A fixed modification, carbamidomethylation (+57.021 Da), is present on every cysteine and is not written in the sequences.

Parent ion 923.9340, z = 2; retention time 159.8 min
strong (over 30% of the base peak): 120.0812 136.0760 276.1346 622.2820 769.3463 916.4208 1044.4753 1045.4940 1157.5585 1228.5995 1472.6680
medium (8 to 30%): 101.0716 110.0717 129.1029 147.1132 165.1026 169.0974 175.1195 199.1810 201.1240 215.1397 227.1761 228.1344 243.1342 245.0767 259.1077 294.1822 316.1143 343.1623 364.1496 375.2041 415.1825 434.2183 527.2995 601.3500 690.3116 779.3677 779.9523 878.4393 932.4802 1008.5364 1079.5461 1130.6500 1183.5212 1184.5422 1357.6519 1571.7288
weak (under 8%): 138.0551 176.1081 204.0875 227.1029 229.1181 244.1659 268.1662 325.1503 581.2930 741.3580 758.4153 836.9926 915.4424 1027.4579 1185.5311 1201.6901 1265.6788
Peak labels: 175.1195 [y1 +R], 434.2183 [y3 +CV], 622.2820 [y5 +GM], 769.3463 [y6 +F], 916.4208 [y7 +F], 1044.4753 [y8 +Q], 1157.5585 [y9 +I], 1228.5995 [y10 +A], 1357.6519 [y11 +E], 1472.6680 [y12 +D], 1571.7288 [y13 +V], 276.1346 [b2 +FQ], 375.2041 [b3 +V], 690.3116 [b6 +DEA], 1027.4579 [y8-17], 259.1077 [b2-17], 228.1344 [internal QV], 245.0767 [internal DE], 316.1143 [internal DEA], 343.1623 [internal QVD], 415.1825 [internal VDEA], 101.0716 [imm Q], 120.0812 [imm F]
Proposed sequence: FQVDEAIQFFGMCVR (prob. 0.99)
Calculated monoisotopic mass: 1845.8542 Da | Explained intensity: 57% | Bond coverage: 11 of 14 | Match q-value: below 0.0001 | Residues whose order the peaks leave open: F1-Q2, G11-M12, C13-V14

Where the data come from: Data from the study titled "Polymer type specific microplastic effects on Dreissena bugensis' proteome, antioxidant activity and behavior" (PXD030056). Derived from Dreissena rostriformis bugensis. Experimental condition: material: digestive gland. The protease here was trypsin. Instrument | Q Exactive HF-X.